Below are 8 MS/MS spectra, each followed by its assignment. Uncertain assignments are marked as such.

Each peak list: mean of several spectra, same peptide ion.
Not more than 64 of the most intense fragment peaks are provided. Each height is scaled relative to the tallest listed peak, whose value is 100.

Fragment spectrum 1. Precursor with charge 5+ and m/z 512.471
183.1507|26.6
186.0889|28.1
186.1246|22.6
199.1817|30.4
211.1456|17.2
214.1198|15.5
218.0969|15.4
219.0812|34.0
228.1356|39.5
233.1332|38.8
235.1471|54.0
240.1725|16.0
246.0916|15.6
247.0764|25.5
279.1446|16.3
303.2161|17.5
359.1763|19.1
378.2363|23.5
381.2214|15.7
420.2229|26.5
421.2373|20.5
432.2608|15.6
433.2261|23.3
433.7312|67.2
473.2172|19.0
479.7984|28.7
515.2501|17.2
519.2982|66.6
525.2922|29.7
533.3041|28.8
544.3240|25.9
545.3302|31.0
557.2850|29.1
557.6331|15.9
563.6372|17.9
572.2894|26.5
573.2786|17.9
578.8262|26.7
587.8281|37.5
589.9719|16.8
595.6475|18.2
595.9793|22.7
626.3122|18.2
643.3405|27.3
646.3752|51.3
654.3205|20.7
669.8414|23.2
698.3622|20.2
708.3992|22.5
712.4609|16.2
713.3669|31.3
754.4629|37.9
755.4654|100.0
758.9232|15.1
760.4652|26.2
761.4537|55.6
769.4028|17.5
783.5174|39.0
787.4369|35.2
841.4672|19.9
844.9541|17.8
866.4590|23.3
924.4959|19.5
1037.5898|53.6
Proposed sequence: NMINVALNN[+0.9840]GTLQHPVKGVHTGSR 0.95
Peak labels: 519.2982 is y10++, 1037.5898 is y10, 587.8281 is y11++, 787.4369 is y15++, 713.3669 is y7, 525.2922 is y15+++, 557.2850 is y5, 578.8262 is y11-H2O++, 420.2229 is y4, 572.2894 is b5, 708.3992 is y13++, 421.2373 is y8++, 841.4672 is y8, 359.1763 is b3, 473.2172 is b4, 563.6372 is y16+++, 844.9541 is y16++, 279.1446 is y5++, 246.0916 is b2, 218.0969 is a2, 758.9232 is y14++

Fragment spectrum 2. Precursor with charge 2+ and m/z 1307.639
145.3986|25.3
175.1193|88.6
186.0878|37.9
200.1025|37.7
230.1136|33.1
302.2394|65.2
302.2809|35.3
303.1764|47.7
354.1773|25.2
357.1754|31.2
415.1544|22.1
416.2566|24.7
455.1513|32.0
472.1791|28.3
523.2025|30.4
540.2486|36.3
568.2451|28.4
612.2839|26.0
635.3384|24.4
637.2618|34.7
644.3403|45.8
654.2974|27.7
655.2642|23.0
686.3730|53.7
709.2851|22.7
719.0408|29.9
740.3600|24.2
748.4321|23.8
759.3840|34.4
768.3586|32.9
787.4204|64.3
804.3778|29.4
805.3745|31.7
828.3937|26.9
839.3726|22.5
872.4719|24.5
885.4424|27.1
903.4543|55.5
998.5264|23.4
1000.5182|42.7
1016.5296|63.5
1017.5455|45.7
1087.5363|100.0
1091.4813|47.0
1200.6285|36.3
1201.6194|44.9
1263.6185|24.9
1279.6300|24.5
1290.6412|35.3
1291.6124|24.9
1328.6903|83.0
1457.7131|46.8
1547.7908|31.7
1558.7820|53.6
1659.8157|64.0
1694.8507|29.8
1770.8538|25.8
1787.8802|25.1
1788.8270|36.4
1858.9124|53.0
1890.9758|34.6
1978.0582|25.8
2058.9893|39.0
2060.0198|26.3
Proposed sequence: NAN[+0.9840]DGISLAQTAEGALSEINNNLQR 0.45; alternatively N[+0.9840]ANDGISLAQTAEGALSEINNNLQR 0.35; alternatively NANDGISLAQ[+0.9840]TAEGALSEINNNLQR 0.05
Same sequence; the site is what is uncertain.
Peak labels for the first candidate: 1087.5363 is y9, 175.1193 is y1, 1328.6903 is y12, 303.1764 is y2, 1457.7131 is y13, 644.3403 is y5, 1201.6194 is y10 iso1, 1000.5182 is y8, 186.0878 is b2, 1200.6285 is y10, 768.3586 is b8-H2O, 455.1513 is b5-H2O, 357.1754 is int(EIN), 568.2451 is b6-H2O, 416.2566 is y3, 655.2642 is b7-H2O, 839.3726 is b9-H2O

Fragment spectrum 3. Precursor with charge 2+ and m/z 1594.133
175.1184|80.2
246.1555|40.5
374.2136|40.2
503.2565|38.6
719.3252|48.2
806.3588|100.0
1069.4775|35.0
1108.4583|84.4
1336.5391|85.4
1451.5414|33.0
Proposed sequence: NASNDGSEGMLGAGTGMDAN[+0.9840]GGNGNMSSEEQAR 0.70; alternatively NASNDGSEGMLGAGTGMDANGGN[+0.9840]GNMSSEEQAR 0.15; alternatively N[+0.9840]ASNDGSEGMLGAGTGMDANGGNGNMSSEEQAR 0.05
Same sequence; the site is what is uncertain.
Peak labels for the first candidate: 806.3588 is y7, 1336.5391 is y13, 1108.4583 is y10, 175.1184 is y1, 719.3252 is y6, 246.1555 is y2, 374.2136 is y3, 503.2565 is y4, 1451.5414 is y14

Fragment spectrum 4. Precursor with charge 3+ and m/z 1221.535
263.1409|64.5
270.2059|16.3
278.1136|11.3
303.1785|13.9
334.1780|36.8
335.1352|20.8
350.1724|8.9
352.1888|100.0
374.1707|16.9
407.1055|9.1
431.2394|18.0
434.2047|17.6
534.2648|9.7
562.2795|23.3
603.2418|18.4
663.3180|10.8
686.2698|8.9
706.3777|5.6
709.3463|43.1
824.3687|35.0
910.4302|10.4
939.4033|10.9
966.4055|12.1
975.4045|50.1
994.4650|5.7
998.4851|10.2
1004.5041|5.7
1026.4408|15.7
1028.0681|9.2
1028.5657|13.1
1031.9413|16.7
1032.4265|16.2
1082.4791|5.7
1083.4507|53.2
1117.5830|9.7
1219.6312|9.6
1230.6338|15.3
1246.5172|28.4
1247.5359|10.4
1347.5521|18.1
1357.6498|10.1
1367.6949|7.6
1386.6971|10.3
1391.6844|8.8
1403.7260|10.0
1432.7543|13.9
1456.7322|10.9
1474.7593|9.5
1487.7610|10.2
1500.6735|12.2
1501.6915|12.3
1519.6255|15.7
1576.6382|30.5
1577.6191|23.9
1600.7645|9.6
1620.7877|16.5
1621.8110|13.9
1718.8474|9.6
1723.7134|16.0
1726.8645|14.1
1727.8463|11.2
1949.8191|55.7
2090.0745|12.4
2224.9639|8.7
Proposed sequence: N[+0.9840]YGVVYDVTSWTDVLPEFGGDTYGSDN[+0.9840]FMQQR 0.99
Peak labels: 263.1409 is int(VY), 1949.8191 is y17, 1083.4507 is y9, 975.4045 is y17++, 709.3463 is y5, 824.3687 is y6, 1576.6382 is y14, 1246.5172 is y10, 1577.6191 is y14 iso1, 562.2795 is y4, 603.2418 is int(PEFGGD), 1347.5521 is y11, 431.2394 is y3, 374.1707 is int(PEF), 1031.9413 is y18++, 1032.4265 is y18++ iso1, 1723.7134 is y15, 1519.6255 is y13, 1026.4408 is y8, 303.1785 is y2, 1501.6915 is b13, 966.4055 is y17-H2O++, 939.4033 is y7, 1247.5359 is y10 iso1, 534.2648 is b5, 1600.7645 is b14, 1082.4791 is b10-NH3, 994.4650 is b9-H2O

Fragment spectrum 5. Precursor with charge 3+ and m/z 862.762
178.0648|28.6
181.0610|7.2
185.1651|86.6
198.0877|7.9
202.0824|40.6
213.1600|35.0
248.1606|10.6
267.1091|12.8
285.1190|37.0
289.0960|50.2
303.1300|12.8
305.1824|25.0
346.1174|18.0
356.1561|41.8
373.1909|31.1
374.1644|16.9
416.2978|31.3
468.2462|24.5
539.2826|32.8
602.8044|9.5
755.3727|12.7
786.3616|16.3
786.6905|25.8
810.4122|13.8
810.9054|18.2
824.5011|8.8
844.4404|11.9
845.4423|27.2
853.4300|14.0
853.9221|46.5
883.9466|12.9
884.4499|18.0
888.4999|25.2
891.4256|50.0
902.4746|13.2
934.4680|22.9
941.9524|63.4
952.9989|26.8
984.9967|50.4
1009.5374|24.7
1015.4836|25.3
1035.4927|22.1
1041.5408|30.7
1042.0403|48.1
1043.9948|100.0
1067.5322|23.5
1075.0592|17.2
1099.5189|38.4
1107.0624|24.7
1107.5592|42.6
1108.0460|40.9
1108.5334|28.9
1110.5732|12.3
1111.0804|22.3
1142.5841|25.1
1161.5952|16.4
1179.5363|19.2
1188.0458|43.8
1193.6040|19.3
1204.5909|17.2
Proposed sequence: NSTAMLTTFNEVNM[+15.9949]KPIM[+15.9949]DLRK 0.90
Peak labels: 984.9967 is y16++, 1042.0403 is y17++ iso1, 1107.5592 is y18++ iso1, 356.1561 is b4-H2O, 1108.0460 is y18++ iso2, 202.0824 is b2, 285.1190 is b3-H2O, 416.2978 is y3, 373.1909 is int(M[+15.9949]KP), 1041.5408 is y17++, 1108.5334 is y18++ iso3, 952.9989 is y16-CH4SO++, 888.4999 is y7, 1142.5841 is y19++, 1009.5374 is y17-CH4SO++, 1107.0624 is y18++, 934.4680 is y15++, 1111.0804 is y19-CH4SO++ iso1, 810.9054 is y13++ iso1, 884.4499 is y14++ iso1, 1075.0592 is y18-CH4SO++, 374.1644 is b4, 810.4122 is y13++, 902.4746 is y15-CH4SO++, 883.9466 is y14++, 303.1300 is b3, 1110.5732 is y19-CH4SO++, 824.5011 is y7-CH4SO

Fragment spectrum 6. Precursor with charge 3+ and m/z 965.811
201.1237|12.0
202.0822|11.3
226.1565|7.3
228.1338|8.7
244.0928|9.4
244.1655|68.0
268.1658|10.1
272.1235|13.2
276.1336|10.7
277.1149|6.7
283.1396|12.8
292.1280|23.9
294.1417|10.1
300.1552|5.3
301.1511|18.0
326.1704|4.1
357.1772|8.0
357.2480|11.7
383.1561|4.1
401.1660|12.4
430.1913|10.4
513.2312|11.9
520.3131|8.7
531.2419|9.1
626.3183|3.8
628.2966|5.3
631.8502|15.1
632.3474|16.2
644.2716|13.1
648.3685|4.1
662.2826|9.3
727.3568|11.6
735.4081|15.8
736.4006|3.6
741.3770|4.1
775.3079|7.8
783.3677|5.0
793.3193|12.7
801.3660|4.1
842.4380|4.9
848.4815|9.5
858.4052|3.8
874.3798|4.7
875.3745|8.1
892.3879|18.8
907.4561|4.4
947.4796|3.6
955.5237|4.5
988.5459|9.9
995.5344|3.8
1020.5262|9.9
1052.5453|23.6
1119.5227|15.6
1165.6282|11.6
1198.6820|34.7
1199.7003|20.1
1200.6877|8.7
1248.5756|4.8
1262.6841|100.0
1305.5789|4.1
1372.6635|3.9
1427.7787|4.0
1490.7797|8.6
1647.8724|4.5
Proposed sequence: NSVETMMVN[+0.9840]LEGVDIPLGM[+15.9949]ISQYLPK 0.99
Peak labels: 1262.6841 is y11, 244.1655 is y2, 1198.6820 is y11-CH4SO, 292.1280 is int(QY), 1052.5453 is y9, 1199.7003 is y11-CH4SO iso1, 892.3879 is b8, 301.1511 is b3, 632.3474 is y11++ iso1, 735.4081 is y6, 631.8502 is y11++, 272.1235 is int(GVD), 644.2716 is b6-H2O, 283.1396 is b3-H2O, 793.3193 is b7, 401.1660 is int(EGVD), 201.1237 is int(IS), 513.2312 is b5-H2O, 357.2480 is y3, 1165.6282 is y10, 202.0822 is b2, 430.1913 is b4, 268.1658 is int(PLG), 988.5459 is y9-CH4SO, 848.4815 is y7, 662.2826 is b6, 531.2419 is b5, 1200.6877 is y11-CH4SO iso2, 520.3131 is y4, 1490.7797 is y13, 875.3745 is b8-NH3, 775.3079 is b7-H2O, 226.1565 is y2-H2O, 300.1552 is int(LEG), 874.3798 is b8-H2O, 326.1704 is int(DIP), 648.3685 is y5, 995.5344 is y8, 736.4006 is y6 iso1

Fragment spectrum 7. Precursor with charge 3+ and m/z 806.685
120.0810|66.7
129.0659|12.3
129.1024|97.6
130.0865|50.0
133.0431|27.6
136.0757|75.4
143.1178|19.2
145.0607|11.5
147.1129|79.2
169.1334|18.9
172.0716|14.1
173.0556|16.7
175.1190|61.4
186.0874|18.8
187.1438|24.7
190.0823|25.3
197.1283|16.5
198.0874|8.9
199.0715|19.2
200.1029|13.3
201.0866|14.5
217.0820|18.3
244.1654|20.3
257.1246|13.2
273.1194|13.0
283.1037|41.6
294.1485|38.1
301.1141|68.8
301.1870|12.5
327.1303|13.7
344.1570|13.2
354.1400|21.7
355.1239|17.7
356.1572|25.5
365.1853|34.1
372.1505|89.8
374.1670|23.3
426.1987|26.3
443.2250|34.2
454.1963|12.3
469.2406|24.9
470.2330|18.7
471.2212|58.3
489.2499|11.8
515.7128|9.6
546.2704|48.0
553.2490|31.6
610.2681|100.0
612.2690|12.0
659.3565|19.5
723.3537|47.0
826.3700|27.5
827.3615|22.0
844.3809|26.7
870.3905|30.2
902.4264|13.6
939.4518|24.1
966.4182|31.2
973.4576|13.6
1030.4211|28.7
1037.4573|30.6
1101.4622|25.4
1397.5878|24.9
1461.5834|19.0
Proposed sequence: N[+0.9840]GQAVGTNTIGSSEAC[+57.0215]M[+15.9949]LGGMAM[+15.9949]K 0.98
Peak labels: 610.2681 is y6, 129.1024 is y1-H2O, 372.1505 is b4, 147.1129 is y1, 301.1141 is b3, 471.2212 is b5, 130.0865 is y1-NH3, 546.2704 is y6-CH4SO, 723.3537 is y7, 283.1037 is b3-H2O, 294.1485 is y2, 443.2250 is a5, 365.1853 is y3, 553.2490 is y5, 966.4182 is y9-CH4SO, 1037.4573 is y10-CH4SO, 870.3905 is y8, 1030.4211 is y9, 133.0431 is imm. C(cam), 826.3700 is b9-H2O, 844.3809 is b9, 1101.4622 is y10, 1397.5878 is y14-CH4SO, 939.4518 is b10-H2O, 374.1670 is int(GTNT), 827.3615 is b9-NH3, 354.1400 is b4-H2O, 659.3565 is y7-CH4SO, 199.0715 is int(SE-H2O), 1461.5834 is y14, 186.0874 is int(GQ), 217.0820 is int(SE), 355.1239 is b4-NH3, 173.0556 is b2, 201.0866 is int(EA), 200.1029 is int(QA), 344.1570 is a4, 257.1246 is int(GQA), 273.1194 is a3, 301.1870 is y3-CH4SO, 454.1963 is b5-NH3, 612.2690 is b7-NH3, 489.2499 is y5-CH4SO, 145.0607 is a2, 515.7128 is y9++

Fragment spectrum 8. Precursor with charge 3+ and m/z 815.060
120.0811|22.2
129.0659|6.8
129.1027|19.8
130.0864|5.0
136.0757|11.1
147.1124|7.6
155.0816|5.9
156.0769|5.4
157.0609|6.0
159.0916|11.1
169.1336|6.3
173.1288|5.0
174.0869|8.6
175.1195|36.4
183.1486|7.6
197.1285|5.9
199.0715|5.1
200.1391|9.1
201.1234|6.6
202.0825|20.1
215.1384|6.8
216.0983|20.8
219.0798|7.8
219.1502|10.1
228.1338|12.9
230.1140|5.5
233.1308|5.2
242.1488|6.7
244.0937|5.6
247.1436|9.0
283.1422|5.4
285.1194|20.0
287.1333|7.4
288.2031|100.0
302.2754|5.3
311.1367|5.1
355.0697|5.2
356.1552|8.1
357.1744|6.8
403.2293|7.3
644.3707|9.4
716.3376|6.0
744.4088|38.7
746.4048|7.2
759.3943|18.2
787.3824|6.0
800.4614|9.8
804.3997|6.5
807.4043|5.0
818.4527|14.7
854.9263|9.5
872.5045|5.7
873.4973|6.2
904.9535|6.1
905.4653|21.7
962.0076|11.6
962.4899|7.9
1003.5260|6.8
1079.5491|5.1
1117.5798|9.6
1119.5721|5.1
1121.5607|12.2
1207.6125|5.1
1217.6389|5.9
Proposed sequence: NSTAM[+15.9949]LTTFN[+0.9840]EVNMKPIMDLR 0.50; alternatively NSTAM[+15.9949]LTTFNEVN[+0.9840]MKPIMDLR 0.45
Same sequence; the site is what is uncertain.
Peak labels for the first candidate: 288.2031 is y2, 744.4088 is y6, 175.1195 is y1, 120.0811 is imm. F, 202.0825 is b2, 285.1194 is b3-H2O, 1121.5607 is y19++, 1117.5798 is y9, 854.9263 is y14++, 174.0869 is a2, 356.1552 is b4-H2O, 219.0798 is int(AM[+15.9949]), 403.2293 is y3, 215.1384 is int(LT), 804.3997 is y13++, 873.4973 is y7 iso1, 197.1285 is int(LT-H2O), 872.5045 is y7

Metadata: The sample was obtained from Escherichia coli. MS2 fragmentation method: HCD.